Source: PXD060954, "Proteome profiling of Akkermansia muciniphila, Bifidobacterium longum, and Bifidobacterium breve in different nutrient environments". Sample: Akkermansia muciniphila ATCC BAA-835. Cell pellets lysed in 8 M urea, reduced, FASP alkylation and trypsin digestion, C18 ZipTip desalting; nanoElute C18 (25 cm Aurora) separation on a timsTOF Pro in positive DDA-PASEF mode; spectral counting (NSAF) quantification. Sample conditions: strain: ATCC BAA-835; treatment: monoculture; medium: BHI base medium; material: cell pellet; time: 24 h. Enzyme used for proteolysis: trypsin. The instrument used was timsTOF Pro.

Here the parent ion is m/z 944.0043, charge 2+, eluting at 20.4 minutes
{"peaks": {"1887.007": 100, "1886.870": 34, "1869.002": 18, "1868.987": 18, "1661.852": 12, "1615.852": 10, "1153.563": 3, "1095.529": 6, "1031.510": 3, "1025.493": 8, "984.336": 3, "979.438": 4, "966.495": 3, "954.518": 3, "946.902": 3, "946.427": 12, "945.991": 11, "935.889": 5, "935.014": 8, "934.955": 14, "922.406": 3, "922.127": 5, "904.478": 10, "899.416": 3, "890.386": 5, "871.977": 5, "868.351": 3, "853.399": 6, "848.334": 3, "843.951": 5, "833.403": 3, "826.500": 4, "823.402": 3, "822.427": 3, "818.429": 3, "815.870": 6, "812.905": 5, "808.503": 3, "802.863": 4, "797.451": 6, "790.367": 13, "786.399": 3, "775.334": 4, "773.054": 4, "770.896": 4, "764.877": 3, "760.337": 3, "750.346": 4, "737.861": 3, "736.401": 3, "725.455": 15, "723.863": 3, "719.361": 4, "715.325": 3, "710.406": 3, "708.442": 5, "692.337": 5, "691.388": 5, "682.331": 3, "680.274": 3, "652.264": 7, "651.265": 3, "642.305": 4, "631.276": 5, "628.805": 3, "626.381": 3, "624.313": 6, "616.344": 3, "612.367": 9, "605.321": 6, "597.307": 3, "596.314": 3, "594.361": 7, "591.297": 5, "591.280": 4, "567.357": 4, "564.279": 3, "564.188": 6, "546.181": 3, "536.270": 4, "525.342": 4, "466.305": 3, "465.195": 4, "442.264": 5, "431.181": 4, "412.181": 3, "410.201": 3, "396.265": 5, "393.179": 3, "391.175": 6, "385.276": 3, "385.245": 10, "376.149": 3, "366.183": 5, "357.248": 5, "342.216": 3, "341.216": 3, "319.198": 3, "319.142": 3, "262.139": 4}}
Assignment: TVAIGGLITENVQTVEDK - high, 99%
Modified residues: none | Monoisotopic mass: 1885.9997 Da | Error: -3.0 ppm | Share of listed intensity explained: 32% | Protein match: Type II and III secretion system protein (Amuc_1098, B2UR39) | Taxon: Akkermansia muciniphila | Precursor neutral mass: 1885.994 Da | Termini: one end was not made by the enzyme | Order not fixed by the main ion series: T1-V2, G6-L7, E10-N11, T14-V15, D17-K18
Identified fragments: 262.139 (y(2) +DK); 391.175 (y(3) +E); 591.297 (y(5) +TV); 719.361 (y(6) +Q); 818.429 (y(7) +V); 1615.852 (y(15)); 843.951 (y(16)++ +A); 385.245 (b(4)); 442.264 (b(5) +G); 612.367 (b(7) +GL); 725.455 (b(8) +I); 826.500 (b(9) +T); 594.361 (b(7)-H2O); 808.503 (b(9)-H2O); 357.248 (a(4)); 935.014 (prec-H2O++); 1887.007 (prec)